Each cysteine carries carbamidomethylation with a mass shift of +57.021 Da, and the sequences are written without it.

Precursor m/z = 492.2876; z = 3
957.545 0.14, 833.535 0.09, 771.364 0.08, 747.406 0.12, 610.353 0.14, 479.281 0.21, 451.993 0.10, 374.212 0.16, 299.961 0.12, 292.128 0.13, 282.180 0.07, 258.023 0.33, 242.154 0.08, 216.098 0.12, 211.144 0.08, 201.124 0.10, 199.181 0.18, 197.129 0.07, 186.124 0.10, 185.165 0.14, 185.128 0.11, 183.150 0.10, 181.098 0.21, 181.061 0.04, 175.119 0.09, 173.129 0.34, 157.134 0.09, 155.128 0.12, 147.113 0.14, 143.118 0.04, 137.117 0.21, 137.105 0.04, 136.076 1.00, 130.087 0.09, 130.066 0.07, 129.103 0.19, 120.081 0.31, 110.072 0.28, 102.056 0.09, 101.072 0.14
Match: YQILPLHSQIPR[Label:13C(6)15N(4)]
Confidence: near certain
Formula: C62[13C]6H109N15[15N]4O17; Monoisotopic mass: 1473.8332 Da; Error: +5.3 ppm; Explained intensity: 40%; Measured neutral mass: 1473.841 Da; Residues whose order the peaks leave open: Y1-Q2, P5-L6, S8-I10
Explained peaks: y1 = 185.13 | y2 = 282.18 | y5 = 610.35 | y6 = 747.41 | y6^2+ = 374.21 | y8 = 957.55 | y8^2+ = 479.28 | b2 = 292.13 | Q immonium = 101.07 | H immonium = 110.07 | Y immonium = 136.08

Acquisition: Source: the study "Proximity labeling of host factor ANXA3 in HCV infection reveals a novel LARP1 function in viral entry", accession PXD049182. SILAC-labeled Huh7.5 cells, biotin labeling, streptavidin pull-down of mixed light/heavy lysates, SDS-PAGE and in-gel trypsin digestion; nanoAcquity C18 60 min gradient, Q Exactive DDA top15 HCD. Recorded for this sample: organism: Homo sapiens; hepatitis C virus; strain: Huh7.5; material: cell lysate streptavidin pull-down; extract: biotinylated proteins, streptavidin enrichment, in-gel trypsin digest. The digest was prepared with trypsin. For these measurements the instrument was Q Exactive and fragmentation was done by HCD.